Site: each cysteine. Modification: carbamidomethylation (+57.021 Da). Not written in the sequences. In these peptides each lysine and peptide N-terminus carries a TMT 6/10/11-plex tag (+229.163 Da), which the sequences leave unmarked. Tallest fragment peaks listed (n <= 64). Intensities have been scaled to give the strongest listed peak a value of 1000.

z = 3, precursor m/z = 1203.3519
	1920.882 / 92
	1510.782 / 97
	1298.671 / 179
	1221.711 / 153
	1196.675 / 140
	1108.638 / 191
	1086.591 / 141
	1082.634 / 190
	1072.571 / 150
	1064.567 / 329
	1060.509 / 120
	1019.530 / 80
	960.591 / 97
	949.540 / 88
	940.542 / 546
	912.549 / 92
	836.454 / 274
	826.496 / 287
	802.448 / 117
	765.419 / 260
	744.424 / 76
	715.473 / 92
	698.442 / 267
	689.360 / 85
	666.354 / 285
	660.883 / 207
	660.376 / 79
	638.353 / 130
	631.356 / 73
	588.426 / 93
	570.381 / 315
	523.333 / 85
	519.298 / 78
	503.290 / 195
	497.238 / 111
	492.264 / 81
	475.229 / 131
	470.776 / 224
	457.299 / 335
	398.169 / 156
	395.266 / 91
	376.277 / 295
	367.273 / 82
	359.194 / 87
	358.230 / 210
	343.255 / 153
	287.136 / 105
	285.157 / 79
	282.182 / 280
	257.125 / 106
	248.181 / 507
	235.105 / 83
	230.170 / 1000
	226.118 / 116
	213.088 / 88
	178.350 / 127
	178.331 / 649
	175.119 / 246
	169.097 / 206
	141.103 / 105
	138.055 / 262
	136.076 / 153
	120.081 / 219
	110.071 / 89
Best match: QVIQQNPALLPALLQQLGQENPQLLQQISR
ID confidence: almost certain
Modifications: only the fixed ones
Chemical formula: C157[13C]4H272N45[15N]O47
Error: -2.0 ppm
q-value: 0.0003
From protein: UV excision repair protein RAD23 homolog A (RAD23A, P54725)
Observed mass: 3607.034 Da
Residues whose order the peaks leave open: P7-A8, L10-L17, G18-E20, P22-L24, Q27-S29
What each peak is: 230.170 [cleaved tag] | 940.542 [b6+] | 457.299 [b2+] | 570.381 [b3+] | 826.496 [b5+] | 282.182 [int. PAL] | 698.442 [b4+] | 175.119 [y1+] | 358.230 [b1+] | 503.290 [y4+] | 1108.638 [b8+] | 1082.634 [y9+] | 1221.711 [b9+] | 1196.675 [y10+] | 1510.782 [y13+] | 912.549 [a6+] | 395.266 [int. PALL] | 744.424 [y6+] | 631.356 [y5+]

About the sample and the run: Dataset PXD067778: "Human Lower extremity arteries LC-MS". Material from Homo sapiens was analysed. Recorded for this sample: material: lower extremity artery. The digestion used trypsin. Data were collected with HCD fragmentation on TripleTOF 5600.